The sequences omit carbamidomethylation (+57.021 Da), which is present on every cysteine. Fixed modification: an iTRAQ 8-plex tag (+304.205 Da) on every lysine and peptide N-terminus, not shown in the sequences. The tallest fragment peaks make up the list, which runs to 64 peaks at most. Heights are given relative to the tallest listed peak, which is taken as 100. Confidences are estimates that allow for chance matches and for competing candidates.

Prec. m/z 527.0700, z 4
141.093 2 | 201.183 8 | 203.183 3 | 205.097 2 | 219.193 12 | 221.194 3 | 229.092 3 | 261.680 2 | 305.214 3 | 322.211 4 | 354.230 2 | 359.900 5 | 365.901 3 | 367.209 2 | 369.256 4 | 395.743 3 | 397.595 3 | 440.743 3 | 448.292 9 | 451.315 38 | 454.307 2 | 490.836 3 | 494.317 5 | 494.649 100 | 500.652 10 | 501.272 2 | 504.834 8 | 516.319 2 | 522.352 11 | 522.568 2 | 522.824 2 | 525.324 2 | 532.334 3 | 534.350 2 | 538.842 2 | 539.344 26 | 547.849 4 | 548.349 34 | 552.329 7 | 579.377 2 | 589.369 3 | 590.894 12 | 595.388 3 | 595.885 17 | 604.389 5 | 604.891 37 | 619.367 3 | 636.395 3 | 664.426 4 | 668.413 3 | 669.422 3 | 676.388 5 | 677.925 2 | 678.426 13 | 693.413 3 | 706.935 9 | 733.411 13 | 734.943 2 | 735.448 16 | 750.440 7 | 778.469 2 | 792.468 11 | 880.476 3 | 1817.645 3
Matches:
  KGTISLFGGNAK (prob. 0.99)
Calculated monoisotopic mass: 2104.2773 Da | Precursor mass error: -12.5 ppm | Precursor neutral mass: 2104.251 Da
Peak identities: 205.097 FG internal, 229.092 GGN internal, 261.680 y2^2, 305.214 tag ion, 367.209 y5-NH3^2, 369.256 b1^2, 440.743 y6-NH3^2, 448.292 b3^2, 451.315 y1, 504.834 b4^2, 522.352 y2, 522.568 p-H2O^4, 522.824 p-H2O^4+i, 539.344 b5-H2O^2, 548.349 b5^2, 595.885 b6-H2O^2, 604.891 b6^2, 619.367 y3-NH3, 636.395 y3, 669.422 b7-H2O^2, 676.388 y4-NH3, 678.426 b7^2, 693.413 y4, 706.935 b8^2, 733.411 y5-NH3, 735.448 b9^2, 750.440 y5, 792.468 b10^2, 880.476 y6-NH3

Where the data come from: Origin (species): Phaeodactylum tricornutum. Instrument | LTQ Orbitrap Velos.